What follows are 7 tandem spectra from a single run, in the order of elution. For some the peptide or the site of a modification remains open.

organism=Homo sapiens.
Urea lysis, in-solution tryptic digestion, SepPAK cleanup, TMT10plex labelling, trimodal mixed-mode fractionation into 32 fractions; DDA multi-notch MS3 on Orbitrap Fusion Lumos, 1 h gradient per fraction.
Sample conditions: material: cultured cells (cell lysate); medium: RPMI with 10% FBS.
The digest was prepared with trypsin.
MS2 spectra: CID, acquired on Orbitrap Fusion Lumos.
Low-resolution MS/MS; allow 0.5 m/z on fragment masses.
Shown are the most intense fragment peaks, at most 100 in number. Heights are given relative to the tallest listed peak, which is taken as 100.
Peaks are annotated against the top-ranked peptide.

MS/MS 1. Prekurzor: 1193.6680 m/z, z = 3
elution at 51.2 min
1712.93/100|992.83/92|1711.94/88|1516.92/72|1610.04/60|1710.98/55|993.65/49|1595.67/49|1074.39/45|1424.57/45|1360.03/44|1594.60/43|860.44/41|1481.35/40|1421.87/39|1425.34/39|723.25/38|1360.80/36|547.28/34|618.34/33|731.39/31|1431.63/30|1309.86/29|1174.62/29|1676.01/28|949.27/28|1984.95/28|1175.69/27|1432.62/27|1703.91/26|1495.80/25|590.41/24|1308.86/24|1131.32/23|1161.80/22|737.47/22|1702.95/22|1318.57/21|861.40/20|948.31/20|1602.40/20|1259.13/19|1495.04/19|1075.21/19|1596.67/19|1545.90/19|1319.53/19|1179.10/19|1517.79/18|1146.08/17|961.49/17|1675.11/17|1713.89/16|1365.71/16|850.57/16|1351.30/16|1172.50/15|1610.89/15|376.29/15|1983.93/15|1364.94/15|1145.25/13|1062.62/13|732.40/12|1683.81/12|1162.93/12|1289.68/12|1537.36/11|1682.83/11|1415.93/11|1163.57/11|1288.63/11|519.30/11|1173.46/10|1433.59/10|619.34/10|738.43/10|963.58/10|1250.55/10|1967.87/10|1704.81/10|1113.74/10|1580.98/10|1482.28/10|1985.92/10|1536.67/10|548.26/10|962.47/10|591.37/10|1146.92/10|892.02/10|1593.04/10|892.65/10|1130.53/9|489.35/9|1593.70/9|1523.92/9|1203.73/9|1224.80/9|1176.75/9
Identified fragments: [(992.83, "y15 2+"), (1516.92, "y24 2+"), (1610.04, "y26 2+"), (1074.39, "y16 2+"), (1424.57, "y22 2+"), (1360.03, "y21 2+"), (860.44, "b6"), (1481.35, "y23 2+"), (1421.87, "b23 2+"), (547.28, "b3"), (618.34, "b4"), (731.39, "b5"), (1431.63, "b11"), (1309.86, "y20 2+"), (1175.69, "y8"), (1432.62, "b11 13C"), (590.41, "y3"), (1308.86, "b21 2+"), (1131.32, "y17 2+"), (737.47, "y4"), (1318.57, "b10"), (861.40, "b6 13C"), (1602.40, "b26 2+"), (1259.13, "y19 2+"), (1545.90, "b25 2+"), (1319.53, "b10 13C"), (1146.08, "b18 2+"), (961.49, "b7"), (850.57, "y5"), (1351.30, "y21-H2O 2+"), (1172.50, "b9-H2O"), (376.29, "y1"), (1062.62, "b8"), (732.40, "b5 13C"), (1289.68, "y9"), (1415.93, "y22-H2O 2+"), (519.30, "a3"), (1173.46, "b9-H2O 13C"), (619.34, "b4 13C"), (738.43, "y4 13C"), (963.58, "y6"), (548.26, "b3 13C"), (962.47, "b7 13C"), (591.37, "y3 13C"), (489.35, "y2"), (1176.75, "y8 13C")]
Possible sequences:
- (tmt)-MGEAIETTQQLYPSLLERNPN(deam)LLFTLK(tmt), 40%
- (tmt)-MGEAIETTQQ(deam)LYPSLLERNPNLLFTLK(tmt), 15%
- (tmt)-MGEAIETTQQLYPSLLERN(deam)PNLLFTLK(tmt), 15%
- (tmt)-MGEAIETTQ(deam)QLYPSLLERNPNLLFTLK(tmt), 10%
- other, 20%
Too few site-determining ions to place the modification firmly.

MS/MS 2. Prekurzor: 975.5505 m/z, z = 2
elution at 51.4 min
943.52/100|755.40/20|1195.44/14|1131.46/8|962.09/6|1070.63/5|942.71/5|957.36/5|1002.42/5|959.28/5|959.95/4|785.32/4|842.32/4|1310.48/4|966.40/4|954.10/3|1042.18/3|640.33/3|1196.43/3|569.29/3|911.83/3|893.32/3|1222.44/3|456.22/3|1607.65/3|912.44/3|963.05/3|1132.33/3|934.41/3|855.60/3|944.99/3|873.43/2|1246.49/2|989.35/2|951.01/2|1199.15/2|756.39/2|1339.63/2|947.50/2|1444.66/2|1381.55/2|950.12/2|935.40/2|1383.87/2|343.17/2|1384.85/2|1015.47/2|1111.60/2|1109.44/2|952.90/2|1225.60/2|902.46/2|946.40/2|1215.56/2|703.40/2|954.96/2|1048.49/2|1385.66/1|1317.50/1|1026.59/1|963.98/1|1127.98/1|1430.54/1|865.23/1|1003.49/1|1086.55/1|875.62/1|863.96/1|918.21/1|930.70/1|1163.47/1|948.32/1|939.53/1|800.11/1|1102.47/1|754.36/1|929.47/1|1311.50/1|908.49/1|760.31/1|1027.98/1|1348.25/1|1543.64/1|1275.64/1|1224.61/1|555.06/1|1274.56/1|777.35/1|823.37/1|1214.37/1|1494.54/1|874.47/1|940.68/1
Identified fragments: [(755.40, "b5"), (1195.44, "y10"), (1310.48, "y11"), (966.40, "prec-H2O 2+"), (640.33, "b4"), (1196.43, "y10 13C"), (569.29, "b3"), (456.22, "b2"), (1607.65, "y14"), (756.39, "b5 13C"), (1444.66, "b11"), (1381.55, "y12"), (1311.50, "y11 13C")]
Possible sequences:
- (tmt)-ILLAN(deam)FLAQTEALM(ox)R, 99%
PTMs: a TMT 6/10/11-plex tag on the N-terminus, deamidation on N5 and oxidation on M14
Formula: C85[13C]4H149N20[15N]O25S
Matched intensity: 19%
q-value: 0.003
Residues whose order the peaks leave open: F6-E11, A12-R15

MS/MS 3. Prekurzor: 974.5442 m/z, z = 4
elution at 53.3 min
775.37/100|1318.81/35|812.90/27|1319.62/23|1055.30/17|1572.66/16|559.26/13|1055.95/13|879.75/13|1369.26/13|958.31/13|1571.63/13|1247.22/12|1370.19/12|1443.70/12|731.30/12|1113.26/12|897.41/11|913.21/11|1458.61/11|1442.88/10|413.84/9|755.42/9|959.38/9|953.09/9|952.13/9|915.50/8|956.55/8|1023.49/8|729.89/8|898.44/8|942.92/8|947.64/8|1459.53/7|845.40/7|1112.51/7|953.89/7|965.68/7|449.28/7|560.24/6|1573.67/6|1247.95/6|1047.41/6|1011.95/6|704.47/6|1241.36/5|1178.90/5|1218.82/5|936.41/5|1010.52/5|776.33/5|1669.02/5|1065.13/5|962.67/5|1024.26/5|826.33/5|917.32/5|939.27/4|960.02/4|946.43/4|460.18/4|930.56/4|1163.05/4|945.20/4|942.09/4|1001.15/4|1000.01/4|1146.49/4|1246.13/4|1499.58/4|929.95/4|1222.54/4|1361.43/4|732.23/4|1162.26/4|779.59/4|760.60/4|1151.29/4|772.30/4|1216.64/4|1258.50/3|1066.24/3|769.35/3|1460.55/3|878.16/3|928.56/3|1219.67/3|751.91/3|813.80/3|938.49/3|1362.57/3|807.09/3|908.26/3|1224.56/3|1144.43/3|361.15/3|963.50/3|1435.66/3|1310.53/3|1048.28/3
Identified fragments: [(775.37, "b17 3+"), (1318.81, "y20 2+"), (812.90, "b18 3+"), (1055.30, "b24 3+"), (559.26, "b3"), (1055.95, "b15 2+"), (879.75, "y20 3+"), (1369.26, "y21 2+"), (1571.63, "y13"), (731.30, "y6"), (897.41, "b7"), (1458.61, "y12"), (1442.88, "y22 2+"), (413.84, "b6 2+"), (755.42, "b5"), (915.50, "b21 3+"), (1023.49, "y8"), (898.44, "b7 13C"), (1459.53, "y12 13C"), (560.24, "b3 13C"), (1218.82, "b18 2+"), (1010.52, "b8"), (826.33, "b6"), (460.18, "b2"), (732.23, "y6 13C"), (1162.26, "b17 2+"), (361.15, "b1")]
Possible sequences:
- (tmt)-MVVPVAALFTPLK(tmt)ERPDLPPIQYEPVLC(cam)SR isolated at M+1, 90%
PTMs: a TMT 6/10/11-plex tag on the N-terminus, a TMT 6/10/11-plex tag on K13 and carbamidomethylation on C28
Formula: C174[13C]8H295N41[15N]2O46S2
Matched intensity: 48%
Residues whose order the peaks leave open: P4-V5, P11-R15, P16-D17, P19-I21, Y23-E24, P25-R30

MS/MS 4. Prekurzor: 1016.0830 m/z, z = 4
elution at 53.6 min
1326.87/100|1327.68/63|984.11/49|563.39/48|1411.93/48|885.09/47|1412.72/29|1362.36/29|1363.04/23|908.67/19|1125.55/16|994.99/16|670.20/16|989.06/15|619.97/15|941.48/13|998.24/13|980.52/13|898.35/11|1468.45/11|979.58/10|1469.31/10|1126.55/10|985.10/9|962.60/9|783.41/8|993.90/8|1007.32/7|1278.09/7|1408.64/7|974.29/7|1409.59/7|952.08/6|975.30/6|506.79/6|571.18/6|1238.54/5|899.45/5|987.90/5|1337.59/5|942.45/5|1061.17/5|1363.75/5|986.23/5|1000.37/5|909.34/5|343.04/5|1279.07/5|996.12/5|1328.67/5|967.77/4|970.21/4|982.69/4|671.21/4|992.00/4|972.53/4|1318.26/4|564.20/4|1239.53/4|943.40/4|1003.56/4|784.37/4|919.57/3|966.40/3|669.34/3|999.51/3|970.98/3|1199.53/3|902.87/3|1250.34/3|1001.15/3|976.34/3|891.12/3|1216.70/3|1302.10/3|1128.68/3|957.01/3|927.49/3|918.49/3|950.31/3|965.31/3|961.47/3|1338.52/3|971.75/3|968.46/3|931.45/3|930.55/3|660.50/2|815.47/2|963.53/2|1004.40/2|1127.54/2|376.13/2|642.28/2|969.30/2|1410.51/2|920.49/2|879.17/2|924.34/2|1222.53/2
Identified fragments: [(1326.87, "y19 2+"), (563.39, "b8 2+"), (1411.93, "y21 2+"), (885.09, "y19 3+"), (1362.36, "y20 2+"), (908.67, "y20 3+"), (1125.55, "b8 or y15 2+"), (670.20, "b4"), (619.97, "b9 2+"), (941.48, "y21 3+"), (898.35, "b6"), (1468.45, "y22 2+"), (783.41, "b5"), (1278.09, "y18 2+"), (1408.64, "b11"), (1409.59, "b11 13C"), (571.18, "b3"), (1238.54, "b9"), (899.45, "b6 13C"), (1337.59, "b10"), (343.04, "b1"), (671.21, "b4 13C"), (1239.53, "b9 13C"), (784.37, "b5 13C"), (1338.52, "b10 13C"), (376.13, "y1")]
Possible sequences:
- (tmt)-INNVIDNLIVAPGTFEVQIEEVRQVGSYK(tmt)K(tmt) isolated at M+1, 80%
- other, 20%

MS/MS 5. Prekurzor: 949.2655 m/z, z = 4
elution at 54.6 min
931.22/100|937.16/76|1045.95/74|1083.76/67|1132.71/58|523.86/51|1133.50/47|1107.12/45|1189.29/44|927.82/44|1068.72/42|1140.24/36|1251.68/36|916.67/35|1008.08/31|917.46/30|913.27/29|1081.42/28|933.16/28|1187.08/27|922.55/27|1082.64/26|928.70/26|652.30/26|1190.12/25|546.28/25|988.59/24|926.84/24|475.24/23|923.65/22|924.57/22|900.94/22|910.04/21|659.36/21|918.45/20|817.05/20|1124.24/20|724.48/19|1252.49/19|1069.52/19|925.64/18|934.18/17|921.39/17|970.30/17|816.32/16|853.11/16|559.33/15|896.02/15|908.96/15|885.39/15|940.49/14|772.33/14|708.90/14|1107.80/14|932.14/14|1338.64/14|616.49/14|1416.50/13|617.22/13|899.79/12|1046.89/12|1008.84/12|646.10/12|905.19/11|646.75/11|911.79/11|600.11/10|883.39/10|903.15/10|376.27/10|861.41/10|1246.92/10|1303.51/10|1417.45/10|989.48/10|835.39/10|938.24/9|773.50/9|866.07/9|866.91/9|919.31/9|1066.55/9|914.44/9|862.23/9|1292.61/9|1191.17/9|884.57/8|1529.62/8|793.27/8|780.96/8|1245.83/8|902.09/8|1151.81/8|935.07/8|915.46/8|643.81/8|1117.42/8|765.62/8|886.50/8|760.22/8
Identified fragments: [(1045.95, "b27 3+"), (1132.71, "y18 2+"), (523.86, "b8 2+"), (1107.12, "b29 3+"), (1189.29, "y19 2+"), (1068.72, "y17 2+"), (1140.24, "b30 3+"), (1251.68, "b21 2+"), (916.67, "y23 3+"), (1008.08, "b26 3+"), (1081.42, "b18 2+"), (546.28, "y3"), (988.59, "y16 2+"), (475.24, "y2"), (659.36, "y4"), (376.27, "y1"), (861.41, "b6"), (1303.51, "b11"), (1245.83, "y20 2+"), (1117.42, "b9"), (765.62, "b13 2+"), (760.22, "b5")]
Possible sequences:
- (tmt)-GIEAC(cam)TNAADALLQC(cam)MNVALRPGHDLLLAVK(tmt) isolated at M+1, 99%
PTMs: a TMT 6/10/11-plex tag on the N-terminus, carbamidomethylation on C5, carbamidomethylation on C15 and a TMT 6/10/11-plex tag on K31
Formula: C158[13C]8H280N44[15N]2O48S3
Matched intensity: 31%
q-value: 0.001
Residues whose order the peaks leave open: G1-C5, N7-A8, D10-A11, M16-V18, A19-R21, P22-L26

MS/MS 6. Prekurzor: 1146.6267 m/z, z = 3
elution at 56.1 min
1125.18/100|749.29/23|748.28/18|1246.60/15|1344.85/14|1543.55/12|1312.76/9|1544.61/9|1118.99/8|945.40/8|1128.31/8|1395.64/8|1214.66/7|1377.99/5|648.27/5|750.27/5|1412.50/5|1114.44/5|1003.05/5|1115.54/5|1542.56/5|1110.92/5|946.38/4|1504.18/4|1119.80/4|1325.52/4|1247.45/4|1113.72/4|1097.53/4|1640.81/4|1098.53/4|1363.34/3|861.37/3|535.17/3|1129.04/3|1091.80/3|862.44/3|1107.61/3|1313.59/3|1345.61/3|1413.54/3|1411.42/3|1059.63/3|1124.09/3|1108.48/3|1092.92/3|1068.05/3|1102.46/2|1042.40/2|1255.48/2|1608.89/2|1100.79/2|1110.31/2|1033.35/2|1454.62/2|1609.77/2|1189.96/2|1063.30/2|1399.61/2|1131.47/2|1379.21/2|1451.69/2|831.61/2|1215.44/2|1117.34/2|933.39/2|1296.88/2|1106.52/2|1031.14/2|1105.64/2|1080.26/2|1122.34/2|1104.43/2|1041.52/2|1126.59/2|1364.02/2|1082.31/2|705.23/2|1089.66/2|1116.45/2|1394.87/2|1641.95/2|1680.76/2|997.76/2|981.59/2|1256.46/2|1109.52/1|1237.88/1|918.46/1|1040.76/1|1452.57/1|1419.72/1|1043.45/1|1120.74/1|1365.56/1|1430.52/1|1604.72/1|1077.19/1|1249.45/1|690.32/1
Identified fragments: [(749.29, "b5"), (1246.60, "y22 2+"), (1344.85, "y24 2+"), (1312.76, "b12"), (945.40, "b7"), (648.27, "b4"), (750.27, "b5 13C"), (946.38, "b7 13C"), (535.17, "b3"), (1313.59, "b12 13C"), (1042.40, "b8"), (1255.48, "b11"), (1451.69, "y26 2+"), (1256.46, "b11 13C"), (1043.45, "b8 13C")]
Possible sequences:
- (tmt)-ASFITPVPGGVGPM(ox)TVAMLMQSTVESAK(tmt)R isolated at M+1, 55%
- (tmt)-ASFITPVPGGVGPMTVAM(ox)LMQSTVESAK(tmt)R isolated at M+1, 25%
- (tmt)-ASFITPVPGGVGPMTVAMLM(ox)QSTVESAK(tmt)R isolated at M+1, 10%
- other, 10%
Too few site-determining ions to place the modification firmly.

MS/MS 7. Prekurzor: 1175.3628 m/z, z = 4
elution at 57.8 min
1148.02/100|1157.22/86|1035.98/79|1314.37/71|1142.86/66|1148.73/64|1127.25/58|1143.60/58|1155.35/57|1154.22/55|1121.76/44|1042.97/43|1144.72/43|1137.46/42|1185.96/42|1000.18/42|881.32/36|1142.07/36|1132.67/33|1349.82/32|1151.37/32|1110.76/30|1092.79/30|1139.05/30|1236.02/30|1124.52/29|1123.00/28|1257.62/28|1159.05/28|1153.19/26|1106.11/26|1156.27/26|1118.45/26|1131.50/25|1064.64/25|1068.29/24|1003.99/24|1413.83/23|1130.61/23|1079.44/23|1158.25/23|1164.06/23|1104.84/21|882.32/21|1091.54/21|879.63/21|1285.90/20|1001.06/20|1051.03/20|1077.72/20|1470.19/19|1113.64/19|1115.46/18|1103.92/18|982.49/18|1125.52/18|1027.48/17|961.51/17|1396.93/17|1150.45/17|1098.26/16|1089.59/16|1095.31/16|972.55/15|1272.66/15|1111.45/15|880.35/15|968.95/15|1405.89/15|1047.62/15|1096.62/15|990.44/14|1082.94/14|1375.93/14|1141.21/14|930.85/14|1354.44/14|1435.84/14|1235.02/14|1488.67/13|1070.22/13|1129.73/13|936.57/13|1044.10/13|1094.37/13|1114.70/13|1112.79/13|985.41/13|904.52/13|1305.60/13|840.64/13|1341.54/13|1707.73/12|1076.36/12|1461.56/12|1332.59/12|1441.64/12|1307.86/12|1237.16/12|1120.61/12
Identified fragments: [(1035.98, "b14 2+"), (1314.37, "y21 2+"), (1148.73, "b6"), (1185.96, "y18 2+"), (881.32, "y6"), (1349.82, "y22 2+"), (1092.79, "y17 2+"), (1257.62, "b18 2+"), (1064.64, "b15 2+"), (1413.83, "y23 2+"), (1130.61, "b6-H2O"), (882.32, "y6 13C"), (1285.90, "y20 2+"), (1470.19, "y24 2+"), (982.49, "y7"), (936.57, "b12 2+")]
Possible sequences:
- (tmt)-DLDK(tmt)AM(ox)YFTQALQAGTVWVNTYNIVTC(cam)HTPFGGFK(tmt) isolated at M+1, 95%
PTMs: a TMT 6/10/11-plex tag on the N-terminus, a TMT 6/10/11-plex tag on K4, oxidation on M6, carbamidomethylation on C27 and a TMT 6/10/11-plex tag on K35
Formula: C207[13C]12H329N48[15N]3O59S2
Matched intensity: 21%
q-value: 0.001
Residues whose order the peaks leave open: D1-M6, Y7-A11, T16-V17, V19-H28, P30-K35